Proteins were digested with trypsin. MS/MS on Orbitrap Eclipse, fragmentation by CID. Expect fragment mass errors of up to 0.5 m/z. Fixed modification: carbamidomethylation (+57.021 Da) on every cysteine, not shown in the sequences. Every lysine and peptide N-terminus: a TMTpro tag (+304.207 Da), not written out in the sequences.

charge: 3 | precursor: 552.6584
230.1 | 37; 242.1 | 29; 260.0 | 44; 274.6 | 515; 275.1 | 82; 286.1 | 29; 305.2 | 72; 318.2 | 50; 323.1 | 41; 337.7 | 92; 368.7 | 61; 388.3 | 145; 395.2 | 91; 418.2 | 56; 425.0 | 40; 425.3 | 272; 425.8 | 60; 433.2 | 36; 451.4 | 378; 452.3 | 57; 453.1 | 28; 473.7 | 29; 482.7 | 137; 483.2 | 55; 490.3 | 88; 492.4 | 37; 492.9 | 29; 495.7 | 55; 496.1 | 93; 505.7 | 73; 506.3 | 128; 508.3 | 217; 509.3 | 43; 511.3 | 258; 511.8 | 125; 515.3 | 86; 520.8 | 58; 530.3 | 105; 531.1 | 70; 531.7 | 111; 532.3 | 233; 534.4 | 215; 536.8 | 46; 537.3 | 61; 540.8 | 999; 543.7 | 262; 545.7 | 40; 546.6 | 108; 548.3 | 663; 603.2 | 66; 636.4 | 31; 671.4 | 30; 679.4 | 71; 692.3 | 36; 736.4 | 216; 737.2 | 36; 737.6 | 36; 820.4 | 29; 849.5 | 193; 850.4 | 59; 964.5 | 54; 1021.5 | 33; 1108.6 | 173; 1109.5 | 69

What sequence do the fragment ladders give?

The precursor sits at m/z 552.6584 with charge 3+, so the neutral mass is 1654.953 Da.

The y ions, taken from the C-terminus, build up from water plus a proton (19.018):
y1 451.4: +432.4 = K(+304.21)
y2 548.3: +96.9 = P
y4 692.3: +144.0 = a gap, perhaps G + S
From the final y ion to the full peptide (MH+): 963.7 = residues not identified by this step

b ions: N-terminus first, starting mass one proton (1.007):
b1 418.2: +417.2 = L/I with the terminal +304.21
b2 532.3: +114.1 = N
b3 679.4: +147.1 = F
b4 736.4: +57.0 = G
b5 849.5: +113.1 = L/I
b6 964.5: +115.0 = D
b7 1021.5: +57.0 = G
b8 1108.6: +87.1 = S
The last b ion falls 529.4 short of MH+ minus water, which corresponds to a gap, perhaps K(+304.21) + P

Sequence matched: LNFGLDGSPK (theoretical mass 1654.954 Da). Telling L from I takes more than these masses.

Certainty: near certain
Marked peaks:
y2 548.3
y2++ 274.6
y1 451.4
b5++ 425.3
b7++ 511.3
b2 532.3
b4 736.4
b5 849.5
b8 1108.6
b6++ 482.7
precursor-H2O+++ 546.6
y2-H2O 530.3
y5-H2O++ 395.2
b2-NH3 515.3
b3 679.4
b8 iso1 1109.5
b5 iso1 850.4
y1 iso1 452.3
b1 418.2
b6 964.5
y3++ 318.2
y4 692.3
b4 iso1 737.2
b7 1021.5